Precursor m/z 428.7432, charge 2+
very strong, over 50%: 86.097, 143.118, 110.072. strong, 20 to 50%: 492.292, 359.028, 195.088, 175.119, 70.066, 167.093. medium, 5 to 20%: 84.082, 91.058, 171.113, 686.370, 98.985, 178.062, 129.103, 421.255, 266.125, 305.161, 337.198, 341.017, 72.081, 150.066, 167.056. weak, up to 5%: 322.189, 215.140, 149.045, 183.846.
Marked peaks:
y1: 175.119
y2: 322.189
y3: 421.255
y4: 492.292
y6: 686.370
b2: 171.113
y2-17: 305.161
a2: 143.118
internal-GH-28: 167.093
internal-GH: 195.088
internal-GHA: 266.125
Imm-V: 72.081
Imm-L/I: 86.097
Imm-H: 110.072
What it could be:
* GLGHAVFR, high, 99%
Mass error: +0.4 ppm | Intensity explained: 72% | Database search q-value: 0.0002 | Neutral mass: 855.472 Da

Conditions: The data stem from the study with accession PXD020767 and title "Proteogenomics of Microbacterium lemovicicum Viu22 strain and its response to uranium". The biological source of the sample is Microbacterium sp. LEw-1055. The sample: strain: Viu22. Protease for the digest: trypsin. MS used: Q Exactive HF.